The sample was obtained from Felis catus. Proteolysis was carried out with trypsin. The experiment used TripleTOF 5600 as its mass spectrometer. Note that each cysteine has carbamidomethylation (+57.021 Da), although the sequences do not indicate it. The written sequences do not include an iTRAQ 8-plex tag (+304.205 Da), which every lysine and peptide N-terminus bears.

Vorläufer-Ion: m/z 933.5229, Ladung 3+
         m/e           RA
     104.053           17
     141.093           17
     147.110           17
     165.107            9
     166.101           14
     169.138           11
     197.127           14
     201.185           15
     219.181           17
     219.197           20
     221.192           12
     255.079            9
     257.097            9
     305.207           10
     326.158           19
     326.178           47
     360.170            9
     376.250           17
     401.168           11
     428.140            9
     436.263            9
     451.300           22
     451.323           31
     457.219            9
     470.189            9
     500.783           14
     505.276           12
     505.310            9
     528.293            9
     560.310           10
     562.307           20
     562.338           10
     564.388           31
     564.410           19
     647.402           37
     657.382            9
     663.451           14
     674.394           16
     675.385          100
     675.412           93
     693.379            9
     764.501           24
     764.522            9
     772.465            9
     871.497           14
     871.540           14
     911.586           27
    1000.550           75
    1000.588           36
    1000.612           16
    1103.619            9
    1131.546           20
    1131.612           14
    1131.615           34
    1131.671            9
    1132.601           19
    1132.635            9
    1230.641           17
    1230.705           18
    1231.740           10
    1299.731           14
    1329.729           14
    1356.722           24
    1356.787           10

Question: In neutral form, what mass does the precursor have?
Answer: Using (m/z − 1.00728) × 3, the mass is 2797.547 Da.

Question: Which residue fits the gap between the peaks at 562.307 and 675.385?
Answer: The gap equals 113.078 and corresponds to leucine or isoleucine (L/I), which has a residue mass of 113.084.

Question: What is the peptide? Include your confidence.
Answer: AEGIPVEMVVIGDDSAFTVLK (high)

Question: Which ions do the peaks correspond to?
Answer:
mz,ion
675.385,b4
1000.550,b7
647.402,a4
451.323,y1
911.586,y5
1356.722,y10
562.307,b3
564.410,y2
376.250,b1
104.053,Imm-M
1329.729,b10
1131.612,b8
1299.731,y9
401.168,IGDD internal
772.465,b5
657.382,b4-H2O
764.522,y4

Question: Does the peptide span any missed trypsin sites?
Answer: There are none.

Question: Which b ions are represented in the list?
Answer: b1, b3, b4, b5, b7, b8 and b10.

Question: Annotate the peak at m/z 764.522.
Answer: m/z 764.522 is y4: the last 4 residues (TVLK), charge 1+.